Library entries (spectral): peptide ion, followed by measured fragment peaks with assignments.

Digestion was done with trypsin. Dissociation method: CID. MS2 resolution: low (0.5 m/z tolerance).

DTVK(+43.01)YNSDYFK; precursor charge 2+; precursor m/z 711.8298
681.56;999
936.49;828 (y7)
690.48;811
603.96;649 (y9^2)
694.52;563
773.41;415 (y6)
702.88;333 (prec-H2O^2)
1107.61;264 (y8)
937.48;211 (y7+i)
693.75;193
659.40;162 (y5)
554.41;137 (y8^2 or y4-H2O)
298.09;135 (b3-H2O)
702.21;131
685.50;124
654.69;121 (y10^2)
1090.67;110
703.52;101
487.29;93 (b4)
774.42;88 (y6+i)
469.29;86 (b4-H2O)
650.27;86 (b5)
672.64;83
1276.55;80 (b10)
680.62;79
632.49;75 (b5-H2O)
695.45;75
595.20;73
572.41;73 (y4)
699.52;72
470.27;70
605.10;69
1108.59;67 (y8+i)
457.42;62 (y3)
669.21;60
294.26;56 (y2)
606.07;55
615.47;52
633.43;52
668.43;50
700.38;50
684.43;46
679.63;46
1192.70;45
662.74;45
692.86;43
595.95;43
981.80;41
647.07;41
696.76;41
651.53;40
1259.61;40 (b10-NH3)
663.74;40
1091.55;40
675.60;38
764.52;38 (b6)
747.47;38 (b6-NH3)
316.19;38 (b3)
452.25;38
673.50;37
545.64;37
924.97;37
671.36;36
919.58;36
Posterior probability: 0.90